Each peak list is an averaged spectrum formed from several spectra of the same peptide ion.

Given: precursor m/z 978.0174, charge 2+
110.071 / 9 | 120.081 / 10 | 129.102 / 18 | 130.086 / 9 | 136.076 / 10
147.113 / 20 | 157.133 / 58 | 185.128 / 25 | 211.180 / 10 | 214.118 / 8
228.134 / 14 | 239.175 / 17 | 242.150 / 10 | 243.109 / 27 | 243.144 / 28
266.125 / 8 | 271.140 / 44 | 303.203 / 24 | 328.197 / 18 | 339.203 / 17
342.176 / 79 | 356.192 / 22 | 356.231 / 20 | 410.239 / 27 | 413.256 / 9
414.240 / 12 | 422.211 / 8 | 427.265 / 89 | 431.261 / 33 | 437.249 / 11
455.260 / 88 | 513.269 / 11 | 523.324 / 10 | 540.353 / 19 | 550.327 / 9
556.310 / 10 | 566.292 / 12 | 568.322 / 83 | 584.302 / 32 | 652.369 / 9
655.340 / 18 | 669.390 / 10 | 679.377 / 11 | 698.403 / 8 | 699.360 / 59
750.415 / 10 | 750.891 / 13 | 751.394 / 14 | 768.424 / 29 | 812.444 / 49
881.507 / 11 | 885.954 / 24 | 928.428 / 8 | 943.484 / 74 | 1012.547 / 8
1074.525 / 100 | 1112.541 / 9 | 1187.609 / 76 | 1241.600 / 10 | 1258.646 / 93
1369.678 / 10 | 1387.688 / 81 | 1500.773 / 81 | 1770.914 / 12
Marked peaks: y1 = 147.113; y3 = 303.203; y4 = 431.261; y5 = 568.322; y6 = 699.360; y7 = 812.444; y8 = 943.484; y9 = 1074.525; y10 = 1187.609; y11 = 1258.646; y13 = 1500.773; y13^2 = 750.891; y17 = 1770.914; y17^2 = 885.954; b2 = 185.128; b3 = 242.150; b5 = 356.192; b6 = 455.260; b9 = 768.424; b10 = 881.507; b11 = 1012.547; y1-H2O = 129.102; y1-NH3 = 130.086; y4-H2O = 413.256; b6-H2O = 437.249; b8-H2O = 679.377; b9-H2O = 750.415; a2 = 157.133; a5 = 328.197; a6 = 427.265; internal-GGV = 214.118; internal-IGG = 228.134; internal-HQ = 266.125; internal-GGGV = 271.140; internal-HQGV = 422.211; H immonium = 110.071; y13^2 M+1 = 751.394
Call: AIGGGVLEALMMLMHQGVK
Reliability: almost certain, 99%
Runners-up: none
Calculated monoisotopic mass: 1954.0202 Da
Share of listed intensity explained: 71%
Bond coverage: 14 of 18
Protein match: Uncharacterized protein YqeB (yqeB, Q46808)
Organism: Escherichia coli

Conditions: The sample analysed here came from Escherichia coli. Fragmentation mode: HCD.